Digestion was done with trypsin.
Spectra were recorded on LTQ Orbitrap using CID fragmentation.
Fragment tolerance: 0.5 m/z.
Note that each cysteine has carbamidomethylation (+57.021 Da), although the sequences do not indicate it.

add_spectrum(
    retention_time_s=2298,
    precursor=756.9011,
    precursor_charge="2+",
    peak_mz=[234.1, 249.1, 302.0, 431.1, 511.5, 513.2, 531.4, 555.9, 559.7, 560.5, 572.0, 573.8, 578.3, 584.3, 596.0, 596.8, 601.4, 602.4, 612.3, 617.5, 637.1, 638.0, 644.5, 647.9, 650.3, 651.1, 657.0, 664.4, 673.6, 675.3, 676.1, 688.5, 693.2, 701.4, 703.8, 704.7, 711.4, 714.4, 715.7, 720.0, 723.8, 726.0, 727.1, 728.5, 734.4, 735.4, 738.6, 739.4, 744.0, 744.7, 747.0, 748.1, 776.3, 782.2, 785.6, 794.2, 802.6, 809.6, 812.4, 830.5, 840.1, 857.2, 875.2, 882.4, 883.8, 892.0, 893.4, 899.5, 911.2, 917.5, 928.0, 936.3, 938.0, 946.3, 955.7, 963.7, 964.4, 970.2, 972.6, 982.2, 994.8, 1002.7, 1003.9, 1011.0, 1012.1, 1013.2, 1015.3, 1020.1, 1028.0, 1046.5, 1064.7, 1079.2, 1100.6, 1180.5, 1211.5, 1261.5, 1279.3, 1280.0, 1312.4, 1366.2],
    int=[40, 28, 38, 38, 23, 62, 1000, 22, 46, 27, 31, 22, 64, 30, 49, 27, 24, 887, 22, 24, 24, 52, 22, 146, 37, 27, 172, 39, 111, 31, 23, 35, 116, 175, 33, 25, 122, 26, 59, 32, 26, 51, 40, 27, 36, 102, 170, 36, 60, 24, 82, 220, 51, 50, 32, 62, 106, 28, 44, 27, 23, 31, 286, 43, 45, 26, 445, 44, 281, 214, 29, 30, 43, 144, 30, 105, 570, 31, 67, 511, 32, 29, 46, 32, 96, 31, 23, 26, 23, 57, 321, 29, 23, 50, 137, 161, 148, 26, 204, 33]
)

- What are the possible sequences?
  TVTFFDTVAPTVSK
Reliability: confident, 99%
Other possibilities: -

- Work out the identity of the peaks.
    234.1 y2
  531.4 y5
  578.3 b5-18
  602.4 y6
  647.9 y12-18(2+)
  657.0 y12(2+)
  693.2 b6-18
  701.4 y7
  711.4 b6
  748.1 precursor-18(2+)
  802.6 y8
  812.4 b7
  893.4 b8-18
  899.5 y9-18
  917.5 y9
  964.4 b9-18
  1046.5 y10-18
  1064.7 y10
  1180.5 b11
  1211.5 y11
  1261.5 b12-18

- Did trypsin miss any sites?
  No, none.

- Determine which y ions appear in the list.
  y2, y5, y6, y7, y8, y9, y10, y11 and y12.

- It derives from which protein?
  Clostridial hydrophobic W (FXB42_07820, A0A5D0WNU2, Acetobacterium wieringae), residues 344 to 357.